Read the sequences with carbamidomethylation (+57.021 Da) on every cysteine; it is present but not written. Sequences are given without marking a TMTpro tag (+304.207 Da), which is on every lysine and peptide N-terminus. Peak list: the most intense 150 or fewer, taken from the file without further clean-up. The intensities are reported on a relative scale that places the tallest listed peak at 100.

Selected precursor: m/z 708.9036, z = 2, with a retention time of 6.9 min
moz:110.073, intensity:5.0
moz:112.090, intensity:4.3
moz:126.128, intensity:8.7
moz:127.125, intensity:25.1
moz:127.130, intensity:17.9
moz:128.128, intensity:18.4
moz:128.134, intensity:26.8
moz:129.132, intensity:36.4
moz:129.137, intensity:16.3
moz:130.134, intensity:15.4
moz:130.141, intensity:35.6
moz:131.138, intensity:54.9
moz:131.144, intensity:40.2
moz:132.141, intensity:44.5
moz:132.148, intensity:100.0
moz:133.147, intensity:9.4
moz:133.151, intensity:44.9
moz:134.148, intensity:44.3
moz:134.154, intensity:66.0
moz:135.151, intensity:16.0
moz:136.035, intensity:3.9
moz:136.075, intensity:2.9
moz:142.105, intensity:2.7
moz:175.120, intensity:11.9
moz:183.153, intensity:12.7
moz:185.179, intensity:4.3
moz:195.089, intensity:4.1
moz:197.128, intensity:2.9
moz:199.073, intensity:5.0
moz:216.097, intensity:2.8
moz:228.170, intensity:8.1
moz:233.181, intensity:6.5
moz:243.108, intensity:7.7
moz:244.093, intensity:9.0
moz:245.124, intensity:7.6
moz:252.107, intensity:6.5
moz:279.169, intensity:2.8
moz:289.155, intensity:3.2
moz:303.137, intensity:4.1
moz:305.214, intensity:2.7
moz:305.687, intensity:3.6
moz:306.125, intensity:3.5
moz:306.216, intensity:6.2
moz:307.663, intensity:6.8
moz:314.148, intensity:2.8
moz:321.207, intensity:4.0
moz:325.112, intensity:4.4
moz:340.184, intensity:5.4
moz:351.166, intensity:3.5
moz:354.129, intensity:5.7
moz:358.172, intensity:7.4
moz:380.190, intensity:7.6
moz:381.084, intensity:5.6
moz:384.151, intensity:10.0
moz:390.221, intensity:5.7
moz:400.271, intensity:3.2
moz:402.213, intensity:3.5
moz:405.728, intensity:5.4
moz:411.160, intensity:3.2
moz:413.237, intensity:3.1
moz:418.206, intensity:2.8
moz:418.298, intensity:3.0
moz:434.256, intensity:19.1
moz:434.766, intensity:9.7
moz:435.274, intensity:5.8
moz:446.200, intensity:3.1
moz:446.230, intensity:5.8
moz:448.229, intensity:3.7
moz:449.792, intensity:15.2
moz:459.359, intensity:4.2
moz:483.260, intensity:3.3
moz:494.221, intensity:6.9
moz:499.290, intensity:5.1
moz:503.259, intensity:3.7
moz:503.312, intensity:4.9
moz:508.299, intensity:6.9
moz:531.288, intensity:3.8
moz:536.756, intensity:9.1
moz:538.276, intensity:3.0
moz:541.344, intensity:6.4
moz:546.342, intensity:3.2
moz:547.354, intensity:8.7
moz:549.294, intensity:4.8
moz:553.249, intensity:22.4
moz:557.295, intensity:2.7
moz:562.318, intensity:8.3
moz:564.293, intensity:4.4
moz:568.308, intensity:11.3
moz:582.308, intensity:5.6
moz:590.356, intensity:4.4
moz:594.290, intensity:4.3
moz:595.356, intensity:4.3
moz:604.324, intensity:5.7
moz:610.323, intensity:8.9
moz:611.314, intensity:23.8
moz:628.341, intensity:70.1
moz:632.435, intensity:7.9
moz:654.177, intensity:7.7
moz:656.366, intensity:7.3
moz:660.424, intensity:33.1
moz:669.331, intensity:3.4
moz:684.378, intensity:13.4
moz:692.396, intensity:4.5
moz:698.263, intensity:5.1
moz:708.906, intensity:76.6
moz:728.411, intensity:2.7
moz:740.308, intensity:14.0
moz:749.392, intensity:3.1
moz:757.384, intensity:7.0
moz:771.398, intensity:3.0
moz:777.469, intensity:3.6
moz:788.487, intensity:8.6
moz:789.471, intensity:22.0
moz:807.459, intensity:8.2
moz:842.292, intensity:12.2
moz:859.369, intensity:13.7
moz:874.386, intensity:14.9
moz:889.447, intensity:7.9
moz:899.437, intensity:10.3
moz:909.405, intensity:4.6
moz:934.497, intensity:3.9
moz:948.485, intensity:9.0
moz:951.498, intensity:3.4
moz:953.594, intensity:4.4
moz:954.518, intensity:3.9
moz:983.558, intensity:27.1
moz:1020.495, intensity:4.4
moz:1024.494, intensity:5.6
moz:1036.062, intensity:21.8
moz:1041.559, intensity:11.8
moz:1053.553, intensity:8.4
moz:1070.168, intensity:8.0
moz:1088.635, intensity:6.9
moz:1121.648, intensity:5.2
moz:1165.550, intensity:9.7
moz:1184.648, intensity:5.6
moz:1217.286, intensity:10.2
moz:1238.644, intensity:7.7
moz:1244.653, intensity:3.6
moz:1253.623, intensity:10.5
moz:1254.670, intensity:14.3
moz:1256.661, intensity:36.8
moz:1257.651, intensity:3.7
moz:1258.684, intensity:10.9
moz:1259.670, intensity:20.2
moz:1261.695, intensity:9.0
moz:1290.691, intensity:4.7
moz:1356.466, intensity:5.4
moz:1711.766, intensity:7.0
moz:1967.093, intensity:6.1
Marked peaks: 175.120 -> y1, 418.206 -> y3, 531.288 -> y4, 628.341 -> y5, 757.384 -> y6, 983.558 -> y8, 434.256 -> b1, 660.424 -> b3, 789.471 -> b4, 610.323 -> y5-H2O, 611.314 -> y5-NH3, 632.435 -> a3, 708.906 -> parent++, 340.184 -> int LEP, 305.214 -> whole tag, 126.128 -> reporter, 127.125 -> reporter, 127.130 -> reporter, 128.128 -> reporter, 128.134 -> reporter, 129.132 -> reporter, 129.137 -> reporter, 130.134 -> reporter, 130.141 -> reporter, 131.138 -> reporter, 131.144 -> reporter, 132.141 -> reporter, 132.148 -> reporter, 133.147 -> reporter, 133.151 -> reporter, 134.148 -> reporter, 134.154 -> reporter, 135.151 -> reporter
Peptide candidates:
1) ELLEPLNER: secure
Modified residues: only the fixed ones
Elemental formula: C56[13C]7H106N14[15N]2O20
Precursor mass error: -1.3 ppm
Matched intensity: 54%
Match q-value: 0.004
Organism: Homo sapiens
Observed mass: 1415.793 Da
Peptide ends: one end was not made by the enzyme

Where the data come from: Material from Homo sapiens was analysed. Experimental condition: run type: fraction series; material: spinal cord tissue; extract: high-pH reversed-phase peptide fraction; fraction: 56. The sample was digested using trypsin. The mass spectrometer used was Orbitrap Astral, with HCD as the fragmentation method.